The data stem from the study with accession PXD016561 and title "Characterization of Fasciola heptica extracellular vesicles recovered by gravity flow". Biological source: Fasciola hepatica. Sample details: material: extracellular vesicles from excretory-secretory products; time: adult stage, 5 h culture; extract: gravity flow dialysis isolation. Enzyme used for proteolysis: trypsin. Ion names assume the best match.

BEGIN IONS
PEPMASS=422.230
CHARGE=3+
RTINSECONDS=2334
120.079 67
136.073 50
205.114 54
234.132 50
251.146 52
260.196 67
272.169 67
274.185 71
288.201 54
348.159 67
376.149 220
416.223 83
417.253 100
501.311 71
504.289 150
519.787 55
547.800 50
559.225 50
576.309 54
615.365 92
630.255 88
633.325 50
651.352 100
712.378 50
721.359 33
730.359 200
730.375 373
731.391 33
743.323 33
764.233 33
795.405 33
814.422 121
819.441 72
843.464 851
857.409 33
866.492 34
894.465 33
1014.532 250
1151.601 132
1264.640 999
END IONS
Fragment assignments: imm(F) (120.079), b(2) (251.146), p-H2O+++ (416.223), y(3) (417.253), y(4) (504.289), y(9)++ (576.309), y(5) (651.352), y(6) (814.422), y(8) (1014.532), y(9) (1151.601)
Candidate: LHSLYFSNKR
Posterior probability: 99%
Molecular formula: C58H89N17O15
Monoisotopic mass: 1263.6724 Da
Protein match: ATP-binding cassette sub-family D member 4 (D915_008838, A0A4E0R2E0)
Protein positions: 119-128
Species: Fasciola hepatica
Observed mass: 1263.668 Da